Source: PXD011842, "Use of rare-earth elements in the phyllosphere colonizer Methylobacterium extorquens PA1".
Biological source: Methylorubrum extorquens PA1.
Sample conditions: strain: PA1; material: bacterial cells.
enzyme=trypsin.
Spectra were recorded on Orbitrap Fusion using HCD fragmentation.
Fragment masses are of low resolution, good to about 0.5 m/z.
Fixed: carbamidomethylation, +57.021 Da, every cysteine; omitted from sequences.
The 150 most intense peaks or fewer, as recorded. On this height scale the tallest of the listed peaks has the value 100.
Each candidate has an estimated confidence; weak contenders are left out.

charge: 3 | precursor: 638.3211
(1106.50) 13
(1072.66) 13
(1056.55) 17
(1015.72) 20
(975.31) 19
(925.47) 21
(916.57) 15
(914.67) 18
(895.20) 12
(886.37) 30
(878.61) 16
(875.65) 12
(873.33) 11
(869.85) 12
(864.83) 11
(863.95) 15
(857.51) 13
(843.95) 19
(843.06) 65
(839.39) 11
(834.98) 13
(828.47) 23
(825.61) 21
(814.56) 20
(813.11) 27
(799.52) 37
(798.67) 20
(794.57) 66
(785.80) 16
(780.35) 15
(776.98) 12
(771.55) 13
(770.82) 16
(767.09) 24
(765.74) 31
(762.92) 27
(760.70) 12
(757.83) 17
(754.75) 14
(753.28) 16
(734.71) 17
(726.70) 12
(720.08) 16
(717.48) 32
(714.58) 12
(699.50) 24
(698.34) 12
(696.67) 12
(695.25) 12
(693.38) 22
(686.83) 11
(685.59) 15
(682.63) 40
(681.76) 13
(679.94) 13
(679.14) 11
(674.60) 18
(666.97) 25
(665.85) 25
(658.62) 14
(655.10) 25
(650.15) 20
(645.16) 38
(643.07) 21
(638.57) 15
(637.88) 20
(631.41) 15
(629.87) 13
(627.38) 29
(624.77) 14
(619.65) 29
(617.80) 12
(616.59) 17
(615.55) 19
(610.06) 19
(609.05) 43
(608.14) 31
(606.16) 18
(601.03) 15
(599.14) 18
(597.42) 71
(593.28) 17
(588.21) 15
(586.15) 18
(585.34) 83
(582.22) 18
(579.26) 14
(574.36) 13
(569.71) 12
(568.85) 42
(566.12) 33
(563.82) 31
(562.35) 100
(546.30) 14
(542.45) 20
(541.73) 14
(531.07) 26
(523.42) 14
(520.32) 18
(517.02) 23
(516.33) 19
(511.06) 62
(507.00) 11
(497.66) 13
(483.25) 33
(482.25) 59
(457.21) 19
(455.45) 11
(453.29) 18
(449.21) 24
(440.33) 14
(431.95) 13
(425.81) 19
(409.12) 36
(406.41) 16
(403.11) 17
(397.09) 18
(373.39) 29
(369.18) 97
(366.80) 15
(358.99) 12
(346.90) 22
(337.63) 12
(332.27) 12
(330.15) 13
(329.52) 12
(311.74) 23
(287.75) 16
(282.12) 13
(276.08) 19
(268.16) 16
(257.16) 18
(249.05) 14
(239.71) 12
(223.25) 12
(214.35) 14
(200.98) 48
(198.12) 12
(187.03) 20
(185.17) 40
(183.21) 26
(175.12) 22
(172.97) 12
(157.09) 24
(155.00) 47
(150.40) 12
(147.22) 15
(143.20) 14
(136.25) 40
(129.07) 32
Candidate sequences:
  IDPGPAMDKDLYDLPPR 99%
PTMs: none
Molecular formula: C85H133N21O27S
Calculated mass: 1911.9400 Da
Precursor error: +0.7 ppm
Share of listed intensity explained: 23%
Species: Methylorubrum extorquens
Measured neutral mass: 1911.941 Da
Residues the ladder does not order: I1-D2, A6-K9, D10-Y12
Peak labels: 136.25 = Imm-Y | 175.12 = y1 | 185.17 = y3 2+ | 200.98 = a2 | 369.18 = y3 | 482.25 = y4 | 511.06 = y13 3+ | 562.35 = y15 3+ | 597.42 = y5 | 717.48 = y12 2+ | 765.74 = y13 2+ | 794.57 = y14 2+ | 843.06 = y15 2+ | 925.47 = b9